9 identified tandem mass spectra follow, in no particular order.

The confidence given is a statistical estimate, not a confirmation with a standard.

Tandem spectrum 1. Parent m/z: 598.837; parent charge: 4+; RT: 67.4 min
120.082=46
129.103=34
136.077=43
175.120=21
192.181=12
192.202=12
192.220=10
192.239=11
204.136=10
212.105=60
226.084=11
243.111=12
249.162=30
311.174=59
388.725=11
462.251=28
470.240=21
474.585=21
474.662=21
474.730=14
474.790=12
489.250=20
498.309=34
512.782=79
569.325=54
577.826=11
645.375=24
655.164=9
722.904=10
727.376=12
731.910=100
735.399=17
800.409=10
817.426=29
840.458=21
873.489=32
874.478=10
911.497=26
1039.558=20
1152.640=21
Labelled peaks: 731.91 y13(2+), 311.17 int. PNV, 136.08 immonium Y, 129.10 y1-18, 249.16 a2, 817.43 b7, 911.50 y8, 840.46 y7, 470.24 y4, 1152.64 y10, 1039.56 y9, 727.38 y6, 800.41 b7-17, 204.14 y2, 722.90 y13-18(2+)
Ranked matches:
#1 LYQGINQLPNVIQALEKHEGK (0.90)
Cleavages seen: 9 of 20
Protein: DNA mismatch repair protein Msh2 (MSH2, P43246)
Location: 407-427
Residues whose order the peaks leave open: L1-Q7, P9-V11, E16-K17, H18-E19, G20-K21

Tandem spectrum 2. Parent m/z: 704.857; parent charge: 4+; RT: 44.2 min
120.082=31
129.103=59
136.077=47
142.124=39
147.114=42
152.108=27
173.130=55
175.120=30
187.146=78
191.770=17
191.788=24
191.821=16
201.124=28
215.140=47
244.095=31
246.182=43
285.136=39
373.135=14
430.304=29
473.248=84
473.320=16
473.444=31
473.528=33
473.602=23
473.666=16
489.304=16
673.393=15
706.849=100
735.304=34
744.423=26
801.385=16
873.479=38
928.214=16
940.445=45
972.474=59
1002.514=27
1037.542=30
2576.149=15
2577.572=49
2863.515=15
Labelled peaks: 187.15 a2, 972.47 b16(2+), 129.10 y1-18, 215.14 b2, 136.08 immonium Y, 246.18 y2, 147.11 y1, 873.48 y8, 430.30 y4, 1002.51 y9, 744.42 y7, 801.39 y20(3+), 673.39 y6, 373.14 int. NEE
Ranked matches:
#1 LTSLNEEYTKNKTEYEEAQDAIVK (0.90)
Cleavages seen: 9 of 23
Protein: DNA mismatch repair protein Msh2 (MSH2, P43246)
Location: 556-579
Residues whose order the peaks leave open: L1-T2, S3-L4, N5-Y15, Q19-D20, A21-I22

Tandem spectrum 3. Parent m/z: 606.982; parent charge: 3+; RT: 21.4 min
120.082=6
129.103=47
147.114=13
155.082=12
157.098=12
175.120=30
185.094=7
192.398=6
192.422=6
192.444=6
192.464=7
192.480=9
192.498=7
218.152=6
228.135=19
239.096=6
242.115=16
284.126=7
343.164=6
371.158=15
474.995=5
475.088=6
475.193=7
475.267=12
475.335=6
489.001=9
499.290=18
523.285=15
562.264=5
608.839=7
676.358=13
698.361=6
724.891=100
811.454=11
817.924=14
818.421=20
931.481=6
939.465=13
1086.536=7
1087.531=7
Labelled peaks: 724.89 y15(2+), 175.12 y1, 818.42 y17(2+) 13C, 242.12 b3, 371.16 b4, 817.92 y17(2+), 676.36 y14(2+), 157.10 a2, 185.09 b2, 284.13 int. PGE, 343.16 a4
Ranked matches:
#1 SPGEPGGAAPEREVPAAAR (0.90)
Cleavages seen: 5 of 18
Protein: NAD-dependent protein deacetylase sirtuin-1 (SIRT1, Q96EB6)
Location: 47-65
Residues whose order the peaks leave open: S1-P2, G6-A18

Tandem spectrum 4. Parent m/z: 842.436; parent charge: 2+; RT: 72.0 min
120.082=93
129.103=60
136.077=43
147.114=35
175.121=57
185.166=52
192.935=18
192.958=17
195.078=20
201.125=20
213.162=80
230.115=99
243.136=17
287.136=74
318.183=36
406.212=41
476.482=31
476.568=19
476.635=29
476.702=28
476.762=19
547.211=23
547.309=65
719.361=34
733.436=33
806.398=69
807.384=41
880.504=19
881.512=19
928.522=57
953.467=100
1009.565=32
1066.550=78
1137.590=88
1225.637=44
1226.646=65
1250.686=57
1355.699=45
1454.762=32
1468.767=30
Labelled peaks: 953.47 y9, 230.12 b2, 120.08 immonium F, 1137.59 y11, 1066.55 y10, 287.14 b3, 806.40 y8, 547.31 y5, 129.10 y1-18, 1250.69 y12, 318.18 int. GFL, 147.11 y1, 719.36 y7, 1454.76 y14, 243.14 int. EI
Ranked matches:
#1 TQGFLALFSGDTGEIK (0.99)
Cleavages seen: 10 of 15
Protein: RuvB-like 2 (RUVBL2, Q9Y230)
Location: 254-269
Residues whose order the peaks leave open: T1-Q2, G10-D11, T12-I15

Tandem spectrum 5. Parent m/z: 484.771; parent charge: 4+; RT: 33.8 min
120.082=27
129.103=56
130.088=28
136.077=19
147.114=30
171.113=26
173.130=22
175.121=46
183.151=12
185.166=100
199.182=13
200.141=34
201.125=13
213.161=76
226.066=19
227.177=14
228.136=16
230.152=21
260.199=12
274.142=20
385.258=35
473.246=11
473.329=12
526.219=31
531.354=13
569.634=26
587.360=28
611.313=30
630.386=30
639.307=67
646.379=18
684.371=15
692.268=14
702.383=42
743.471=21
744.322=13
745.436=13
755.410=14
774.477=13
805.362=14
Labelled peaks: 185.17 a2, 213.16 b2, 129.10 y1-18, 147.11 y1, 130.09 y1-17, 646.38 y6, 531.35 y5, 774.48 y7, 260.20 y2
Ranked matches:
#1 VIQENEHALQKDALSIK (0.90)
Cleavages seen: 6 of 16
Protein: Structural maintenance of chromosomes protein 4 (SMC4, Q9NTJ3)
Location: 999-1015
Residues whose order the peaks leave open: V1-I2, Q3-Q10, A13-S15

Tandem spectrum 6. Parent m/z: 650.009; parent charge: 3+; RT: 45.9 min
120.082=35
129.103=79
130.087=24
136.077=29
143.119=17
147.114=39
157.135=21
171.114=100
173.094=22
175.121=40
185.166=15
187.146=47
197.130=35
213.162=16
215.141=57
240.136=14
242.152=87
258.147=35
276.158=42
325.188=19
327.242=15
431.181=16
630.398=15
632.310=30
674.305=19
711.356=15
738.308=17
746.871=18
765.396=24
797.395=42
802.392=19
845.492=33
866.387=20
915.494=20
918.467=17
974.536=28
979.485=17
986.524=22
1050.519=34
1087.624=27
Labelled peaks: 171.11 b2, 242.15 b3, 129.10 y1-18, 215.14 int. LT, 187.15 int. LT-28, 276.16 y2, 797.40 y14(2+), 147.11 y1, 258.15 y2-18, 197.13 int. LT-18, 1050.52 y9, 130.09 y1-17, 765.40 y14-64(2+), 986.52 y9-64, 173.09 int. TA, 674.31 y6-64, 746.87 y13(2+), 979.49 y8, 143.12 a2, 738.31 y6, 431.18 int. TAEE, 711.36 y12(2+)
Ranked matches:
#1 LGALTAEEIALKM(ox)EADEK (0.99)
Cleavages seen: 10 of 17
Protein: KRR1 small subunit processome component homolog (KRR1, Q13601)
Location: 358-375
Residues whose order the peaks leave open: L1-G2, E7-I9, L11-K12, M13-D16

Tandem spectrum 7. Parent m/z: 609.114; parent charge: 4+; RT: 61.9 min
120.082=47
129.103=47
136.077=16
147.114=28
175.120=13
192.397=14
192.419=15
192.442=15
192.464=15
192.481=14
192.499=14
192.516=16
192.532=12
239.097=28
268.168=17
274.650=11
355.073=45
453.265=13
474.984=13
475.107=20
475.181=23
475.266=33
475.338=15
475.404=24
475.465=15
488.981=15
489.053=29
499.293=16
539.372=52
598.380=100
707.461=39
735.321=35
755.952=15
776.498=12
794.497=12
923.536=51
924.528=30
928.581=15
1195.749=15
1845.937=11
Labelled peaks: 598.38 y11(2+), 539.37 b5, 923.54 b9, 129.10 y1-18, 707.46 b7, 147.11 y1, 268.17 int. PGL, 1195.75 y11, 755.95 y14(2+), 928.58 y8, 453.27 b9-18(2+), 794.50 b8
Ranked matches:
#1 AVRVLPASELSDPGLLLKQDLAK (0.90)
Cleavages seen: 7 of 22
Protein: Protein SLX4IP (SLX4IP, Q5VYV7)
Location: 330-352
Residues whose order the peaks leave open: A1-L5, P6-A7, L10-D12, P13-L15, L16-A22

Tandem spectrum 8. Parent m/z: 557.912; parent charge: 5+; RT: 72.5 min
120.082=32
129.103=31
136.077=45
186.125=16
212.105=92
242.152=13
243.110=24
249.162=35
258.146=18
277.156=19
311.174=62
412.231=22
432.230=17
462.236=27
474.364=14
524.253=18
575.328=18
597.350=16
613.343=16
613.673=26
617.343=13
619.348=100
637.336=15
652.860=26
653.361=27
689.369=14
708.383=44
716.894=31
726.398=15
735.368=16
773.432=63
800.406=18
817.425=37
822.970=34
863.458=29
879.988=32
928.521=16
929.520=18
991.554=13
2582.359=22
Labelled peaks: 619.35 y16(3+), 212.11 int. PN, 773.43 y13(2+), 311.17 int. PNV, 136.08 immonium Y, 708.38 y6-18, 817.43 b7, 249.16 a2, 822.97 y14(2+), 879.99 y15(2+), 129.10 y1-18, 716.89 y12(2+), 863.46 y7, 653.36 y11(2+) 13C, 462.24 b4, 652.86 y11(2+), 243.11 int. NQ, 412.23 y3, 277.16 b2, 575.33 b5, 524.25 int. EKHE, 258.15 y2-17, 800.41 b7-17, 432.23 y7(2+), 186.13 int. GK, 597.35 y5, 928.52 y16(2+), 726.40 y6, 689.37 b6, 991.55 y8, 617.34 y10(2+), 242.15 int. QL
Ranked matches:
#1 LYQGINQLPNVIQALEKHEGKHQK (0.99)
Cleavages seen: 17 of 23
Protein: DNA mismatch repair protein Msh2 (MSH2, P43246)
Location: 407-430
Residues whose order the peaks leave open: L1-Y2, Q3-G4, L15-E16, G20-K21, H22-K24

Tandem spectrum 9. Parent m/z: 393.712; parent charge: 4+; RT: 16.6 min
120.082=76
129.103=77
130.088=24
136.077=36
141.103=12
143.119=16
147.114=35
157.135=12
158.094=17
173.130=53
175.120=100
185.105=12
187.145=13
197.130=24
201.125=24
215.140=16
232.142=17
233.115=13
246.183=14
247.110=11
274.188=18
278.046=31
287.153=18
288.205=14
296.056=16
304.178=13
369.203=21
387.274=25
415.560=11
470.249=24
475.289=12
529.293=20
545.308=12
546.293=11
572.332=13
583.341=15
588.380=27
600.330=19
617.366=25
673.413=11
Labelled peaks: 175.12 y1, 120.08 immonium F, 470.25 y4, 369.20 y3, 232.14 y2, 158.09 a2, 583.34 y5, 185.11 y3(2+)
Ranked matches:
#1 QGFPM(ox)KQGVLTHGR (0.90)
Cleavages seen: 5 of 13
Protein: Small ribosomal subunit protein eS6 (RPS6, P62753)
Location: 59-72
Residues whose order the peaks leave open: Q1-V9

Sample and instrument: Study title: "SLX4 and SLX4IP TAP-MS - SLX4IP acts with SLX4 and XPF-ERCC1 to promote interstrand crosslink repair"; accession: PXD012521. The sample derives from Homo sapiens. Enzyme used for proteolysis: trypsin. Peptides were fragmented with HCD and the spectra were recorded on Q Exactive.